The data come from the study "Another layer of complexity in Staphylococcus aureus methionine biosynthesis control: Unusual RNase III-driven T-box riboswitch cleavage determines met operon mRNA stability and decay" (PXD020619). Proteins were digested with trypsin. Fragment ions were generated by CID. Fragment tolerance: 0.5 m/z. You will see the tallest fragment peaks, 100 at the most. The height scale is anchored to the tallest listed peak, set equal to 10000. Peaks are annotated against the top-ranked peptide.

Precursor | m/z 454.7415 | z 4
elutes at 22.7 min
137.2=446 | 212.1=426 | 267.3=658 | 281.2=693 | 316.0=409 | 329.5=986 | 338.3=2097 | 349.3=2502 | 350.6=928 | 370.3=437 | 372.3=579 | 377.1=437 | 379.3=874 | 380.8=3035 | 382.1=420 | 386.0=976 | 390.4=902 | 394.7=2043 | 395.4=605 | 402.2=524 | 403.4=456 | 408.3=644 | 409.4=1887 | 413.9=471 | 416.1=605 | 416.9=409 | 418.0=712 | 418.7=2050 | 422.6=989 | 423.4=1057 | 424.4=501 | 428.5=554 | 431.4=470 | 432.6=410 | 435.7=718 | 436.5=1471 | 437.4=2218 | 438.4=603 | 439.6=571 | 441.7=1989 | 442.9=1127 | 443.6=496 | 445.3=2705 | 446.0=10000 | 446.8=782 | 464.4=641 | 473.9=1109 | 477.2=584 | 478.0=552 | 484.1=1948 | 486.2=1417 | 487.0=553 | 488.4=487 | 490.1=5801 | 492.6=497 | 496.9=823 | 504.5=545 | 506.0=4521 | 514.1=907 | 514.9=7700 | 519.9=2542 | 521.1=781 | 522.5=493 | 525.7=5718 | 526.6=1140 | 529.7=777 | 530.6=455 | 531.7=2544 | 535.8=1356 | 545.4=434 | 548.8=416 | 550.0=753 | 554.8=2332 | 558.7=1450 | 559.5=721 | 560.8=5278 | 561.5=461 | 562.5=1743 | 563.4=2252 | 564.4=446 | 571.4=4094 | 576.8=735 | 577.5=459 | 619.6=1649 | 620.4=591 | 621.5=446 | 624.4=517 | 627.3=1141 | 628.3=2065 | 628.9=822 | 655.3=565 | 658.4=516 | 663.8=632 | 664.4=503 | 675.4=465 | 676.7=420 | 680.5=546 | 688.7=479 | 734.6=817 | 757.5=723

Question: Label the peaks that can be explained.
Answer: y3 +HGK(+8) 349.3 | y4 +D 464.4 | y5 +V 563.4 | y7 +GH 757.5 | y7²⁺ 379.3 | y9²⁺ +TI 486.2 | y10²⁺ +G 514.9 | y11²⁺ +I 571.4 | y12²⁺ +N 628.3 | b5 561.5 | b6 +N 675.4 | b8²⁺ +IG 423.4 | b9²⁺ +T 473.9 | b12²⁺ +IGH 627.3 | b14²⁺ +VD 734.6 | y10-H2O²⁺ 506.0 | b14³⁺ or b4 490.1 | y5+i 564.4

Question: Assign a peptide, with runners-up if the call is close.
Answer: SK(+8)EHANIGTIGHVDHGK(+8) (99%)

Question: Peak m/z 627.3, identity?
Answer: For m/z 627.3, the assignment is b12²⁺: the first 12 residues (SKEHANIGTIGH), charge 2+.